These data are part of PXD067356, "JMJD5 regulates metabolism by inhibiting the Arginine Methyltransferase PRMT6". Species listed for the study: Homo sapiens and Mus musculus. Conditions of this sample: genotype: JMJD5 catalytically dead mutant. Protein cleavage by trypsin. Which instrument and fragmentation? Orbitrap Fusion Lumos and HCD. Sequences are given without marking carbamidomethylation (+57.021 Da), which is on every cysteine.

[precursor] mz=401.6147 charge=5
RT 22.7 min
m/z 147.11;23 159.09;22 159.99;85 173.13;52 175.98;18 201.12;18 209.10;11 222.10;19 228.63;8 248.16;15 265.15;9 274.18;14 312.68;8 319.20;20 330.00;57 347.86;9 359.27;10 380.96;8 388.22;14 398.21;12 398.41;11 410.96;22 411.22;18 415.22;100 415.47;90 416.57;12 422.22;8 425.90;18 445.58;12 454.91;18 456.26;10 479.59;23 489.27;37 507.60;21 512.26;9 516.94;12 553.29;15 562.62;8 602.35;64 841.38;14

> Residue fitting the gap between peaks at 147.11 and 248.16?
For a gap of 101.05, the match is threonine (T), with residue mass 101.05.

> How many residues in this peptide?
Length: 16 residues.

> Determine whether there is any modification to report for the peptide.
No, nothing to report.

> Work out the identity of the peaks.
y1 = 147.11; y2 = 248.16; y3 = 319.20; y4 = 456.26; y4(2+) = 228.63; b4(2+) = 265.15; b8(3+) = 347.86; b10(3+) = 425.90; b11(3+) = 454.91; b12(3+) = 516.94; b13(3+) = 562.62; b4-17 = 512.26; precursor-17(5+) = 398.21; imm. W = 159.09; precursor-17(5+) iso1 = 398.41

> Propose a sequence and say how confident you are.
RRSELGWRPHSWHATK, probability 0.99

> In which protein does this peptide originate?
Protein Shroom2 (SHROOM2, Q13796, Homo sapiens), residues 106 to 121.